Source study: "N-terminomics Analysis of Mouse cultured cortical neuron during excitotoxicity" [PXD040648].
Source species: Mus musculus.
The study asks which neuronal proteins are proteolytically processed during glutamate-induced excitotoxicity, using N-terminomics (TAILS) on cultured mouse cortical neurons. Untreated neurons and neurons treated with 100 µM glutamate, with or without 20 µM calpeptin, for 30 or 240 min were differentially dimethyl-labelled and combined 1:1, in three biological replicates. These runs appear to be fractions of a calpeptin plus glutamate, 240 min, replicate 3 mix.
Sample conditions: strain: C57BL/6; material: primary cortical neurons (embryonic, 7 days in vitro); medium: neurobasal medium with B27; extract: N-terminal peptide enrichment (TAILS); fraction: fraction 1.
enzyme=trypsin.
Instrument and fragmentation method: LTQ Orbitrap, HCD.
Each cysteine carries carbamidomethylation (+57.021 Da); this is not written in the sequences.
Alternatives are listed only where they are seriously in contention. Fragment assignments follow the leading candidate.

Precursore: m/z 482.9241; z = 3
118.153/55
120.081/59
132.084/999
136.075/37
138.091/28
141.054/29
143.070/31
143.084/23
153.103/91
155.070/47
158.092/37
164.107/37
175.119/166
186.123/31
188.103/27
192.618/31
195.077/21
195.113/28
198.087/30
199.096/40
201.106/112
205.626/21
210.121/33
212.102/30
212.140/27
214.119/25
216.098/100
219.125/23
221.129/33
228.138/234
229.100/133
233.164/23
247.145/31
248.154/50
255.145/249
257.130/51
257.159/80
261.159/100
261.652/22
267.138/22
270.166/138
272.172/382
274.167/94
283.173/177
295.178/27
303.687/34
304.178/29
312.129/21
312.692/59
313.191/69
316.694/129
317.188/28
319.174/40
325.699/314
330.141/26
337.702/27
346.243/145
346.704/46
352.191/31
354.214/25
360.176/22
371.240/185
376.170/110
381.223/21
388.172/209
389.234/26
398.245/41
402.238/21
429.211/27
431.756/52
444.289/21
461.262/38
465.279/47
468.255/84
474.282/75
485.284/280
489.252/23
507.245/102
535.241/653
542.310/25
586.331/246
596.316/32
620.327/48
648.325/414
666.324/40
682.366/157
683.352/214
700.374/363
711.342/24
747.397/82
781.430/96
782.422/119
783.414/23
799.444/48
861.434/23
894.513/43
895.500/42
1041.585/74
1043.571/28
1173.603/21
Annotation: 175.119 = y1+ +R | 272.172 = y2+ +P | 371.240 = y3+ +V | 186.123 = y3++ | 485.284 = y4+ +N | 586.331 = y5+ +T | 700.374 = y6+ +N | 799.444 = y7+ +V | 257.130 = b2+ +(me2)-MP | 388.172 = b3+ +M | 535.241 = b4+ +F | 648.325 = b5+ +I | 747.397 = b6+ +V | 861.434 = b7+ +N | 158.092 = y1-NH3+ | 255.145 = y2-NH3+ | 354.214 = y3-NH3+ | 468.255 = y4-NH3+ | 682.366 = y6-H2O+ | 683.352 = y6-NH3+ | 781.430 = y7-H2O+ | 782.422 = y7-NH3+ | 894.513 = y8-H2O+ | 895.500 = y8-NH3+ | 1041.585 = y9-H2O+ | 1173.603 = y10-NH3+ | 132.084 = a1+ | 360.176 = a3+ | 507.245 = a4+ | 620.327 = a5+ | 188.103 = internal NT-CO | 198.087 = internal NT-H2O | 201.106 = internal PM-CO | 214.119 = internal VN | 216.098 = internal NT | 229.100 = internal PM | 233.164 = internal FI-CO | 261.159 = internal FI | 312.129 = internal NTN-H2O | 330.141 = internal NTN | 376.170 = internal PMF | 429.211 = internal VNTN | 489.252 = internal PMFI | 120.081 = imm. F
Peptide candidates: {"(me2)-MPMFIVNTNVPR": "90%"}
Calculated mass: 1445.7523 Da | Protein: Macrophage migration inhibitory factor (Mif, P34884) | Residues: 1-12 | Residues the ladder does not order: M1-P2